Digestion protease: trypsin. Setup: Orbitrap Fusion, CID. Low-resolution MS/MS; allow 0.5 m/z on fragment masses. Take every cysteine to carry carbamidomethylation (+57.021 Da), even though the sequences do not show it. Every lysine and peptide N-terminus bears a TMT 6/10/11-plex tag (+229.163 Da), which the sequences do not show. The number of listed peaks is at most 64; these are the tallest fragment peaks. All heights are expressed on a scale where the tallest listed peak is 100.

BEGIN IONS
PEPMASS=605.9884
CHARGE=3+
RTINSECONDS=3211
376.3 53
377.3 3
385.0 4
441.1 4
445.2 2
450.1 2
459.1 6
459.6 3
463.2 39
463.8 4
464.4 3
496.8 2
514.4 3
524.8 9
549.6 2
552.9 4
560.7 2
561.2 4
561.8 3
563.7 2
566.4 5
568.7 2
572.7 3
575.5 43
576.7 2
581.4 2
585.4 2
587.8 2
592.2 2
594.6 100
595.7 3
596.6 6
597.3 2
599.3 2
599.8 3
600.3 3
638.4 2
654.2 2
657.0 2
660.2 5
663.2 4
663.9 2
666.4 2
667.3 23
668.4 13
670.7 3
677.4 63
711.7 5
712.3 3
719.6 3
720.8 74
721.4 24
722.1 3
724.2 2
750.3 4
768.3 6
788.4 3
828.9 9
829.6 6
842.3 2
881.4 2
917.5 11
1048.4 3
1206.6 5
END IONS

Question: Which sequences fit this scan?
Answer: EMGLQEMTGFSK (0.99)

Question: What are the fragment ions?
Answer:
ion	m/z
y1	376.3
y1 13C	377.3
y2-H2O	445.2
y2	463.2
b7^2+	524.8
b8^2+	575.5
b9-H2O^2+	594.6
b4	660.2
y10^2+	663.9
y4	667.3
y4 13C	668.4
b10^2+	677.4
b11^2+	720.8
y5	768.3
b5	788.4
b6	917.5
b7	1048.4
b9	1206.6

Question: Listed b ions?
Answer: b4, b5, b6, b7, b8, b9, b10 and b11.

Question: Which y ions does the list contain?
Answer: y1, y2, y4, y5 and y10.